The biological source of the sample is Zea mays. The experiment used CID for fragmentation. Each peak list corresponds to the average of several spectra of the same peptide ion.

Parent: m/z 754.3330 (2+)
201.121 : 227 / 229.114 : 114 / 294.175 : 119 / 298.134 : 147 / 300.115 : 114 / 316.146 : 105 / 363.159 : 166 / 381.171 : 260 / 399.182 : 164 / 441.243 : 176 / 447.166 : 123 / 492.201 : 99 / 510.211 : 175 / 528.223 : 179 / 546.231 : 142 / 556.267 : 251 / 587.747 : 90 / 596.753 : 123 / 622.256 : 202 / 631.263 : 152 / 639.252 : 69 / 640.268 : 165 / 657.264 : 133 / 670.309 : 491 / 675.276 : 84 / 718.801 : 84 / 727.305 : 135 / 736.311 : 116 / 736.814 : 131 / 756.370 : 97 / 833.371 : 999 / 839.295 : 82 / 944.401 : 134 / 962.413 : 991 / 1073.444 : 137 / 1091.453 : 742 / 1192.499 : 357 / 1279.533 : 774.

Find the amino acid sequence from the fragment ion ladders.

Neutral precursor mass: 1506.651 Da, from m/z 754.3330 at charge 2+.

With water plus a proton (19.018) as the starting point, the y ladder from the C-terminus reads:
y2 294.175: +275.157 = a mass that would fit F + K
y3 441.243: +147.068 = F
y4 556.267: +115.024 = D
y5 670.309: +114.042 = N
y6 833.371: +163.062 = Y
y7 962.413: +129.042 = E
y8 1091.453: +129.040 = E
y9 1192.499: +101.046 = T
y10 1279.533: +87.034 = S
Delta (MH+ - last y): 228.13 = a mass that would fit D + L/I, or E + V

Stepping through the b ions from the N-terminus, beginning from a proton (1.007):
b2 229.114: +228.107 = a mass that would fit D + L/I, or E + V, or M + P
b3 316.146: +87.032 = S
b5 546.231: +230.085 = a mass that would fit E + T
b6 675.276: +129.045 = E

So far the sequence reads <gap 228.107>STEEYNDF<gap 275.157>, with masses in place of the unread parts.

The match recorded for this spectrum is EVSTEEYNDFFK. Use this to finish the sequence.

EV accounts for the 228.107 gap (calc. 228.111).
FK accounts for the 275.157 gap (calc. 275.163).
Whole peptide: calculated 1506.651 Da, measured 1506.651.

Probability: 99%
Peak identities: 833.37 = y6, 962.41 = y7, 1279.53 = y10, 1091.45 = y8, 670.31 = y5, 1192.50 = y9, 556.27 = y4, 201.12 = a2, 528.22 = b5-H2O, 441.24 = y3, 640.27 = y10^2, 399.18 = b4-H2O, 631.26 = y10-H2O^2, 298.13 = b3-H2O, 546.23 = b5, 1073.44 = y8-H2O, 944.40 = y7-H2O, 657.26 = b6-H2O, 447.17 = int. STEE, 596.75 = y9^2, 294.18 = y2, 229.11 = b2, 316.15 = b3, 587.75 = y9-H2O^2, 675.28 = b6